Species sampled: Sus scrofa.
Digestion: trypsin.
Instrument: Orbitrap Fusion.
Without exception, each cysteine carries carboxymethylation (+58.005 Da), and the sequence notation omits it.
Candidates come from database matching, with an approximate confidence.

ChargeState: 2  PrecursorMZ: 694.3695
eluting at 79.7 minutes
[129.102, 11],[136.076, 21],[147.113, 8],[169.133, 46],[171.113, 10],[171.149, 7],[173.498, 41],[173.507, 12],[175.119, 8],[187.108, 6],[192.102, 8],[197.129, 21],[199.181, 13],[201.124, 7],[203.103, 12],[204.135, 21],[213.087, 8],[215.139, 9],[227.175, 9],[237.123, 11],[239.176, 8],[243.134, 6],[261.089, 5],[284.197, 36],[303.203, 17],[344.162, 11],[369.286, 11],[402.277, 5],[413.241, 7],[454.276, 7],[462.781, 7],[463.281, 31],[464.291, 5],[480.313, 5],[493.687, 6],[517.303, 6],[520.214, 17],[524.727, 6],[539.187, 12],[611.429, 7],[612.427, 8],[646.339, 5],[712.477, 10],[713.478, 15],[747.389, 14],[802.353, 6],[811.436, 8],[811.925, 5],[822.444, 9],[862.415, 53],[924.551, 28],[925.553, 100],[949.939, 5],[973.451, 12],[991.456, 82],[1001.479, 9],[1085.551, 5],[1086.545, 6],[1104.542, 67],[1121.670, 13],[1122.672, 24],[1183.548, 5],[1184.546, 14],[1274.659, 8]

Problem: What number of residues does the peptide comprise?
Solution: Residues: 13.

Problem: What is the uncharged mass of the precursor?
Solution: That works out to 1386.724 Da: (m/z − 1.00728) × 2.

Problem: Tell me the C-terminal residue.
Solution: Lysine, K.

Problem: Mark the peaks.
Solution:
129.10 y1-H2O
147.11 y1
171.11 b2
187.11 y2-NH3
204.14 y2
284.20 b3
303.20 y3
413.24 int. GILE
517.30 y5
646.34 y6
747.39 y7
862.42 y8
973.45 y9-H2O
991.46 y9
1086.55 y10-H2O
1104.54 y10
1274.66 y12

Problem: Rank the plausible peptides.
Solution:
* LGILEDTEDVVGK 99%

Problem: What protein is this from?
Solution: Sarcoplasmic/endoplasmic reticulum calcium ATPase 3 (ATP2A3, O77696), residues 639 to 651 (shared; other genes: 4).

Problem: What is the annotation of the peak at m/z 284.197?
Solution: The peak at m/z 284.197 comes from b3, that is, the first 3 residues (LGI), charge 1+.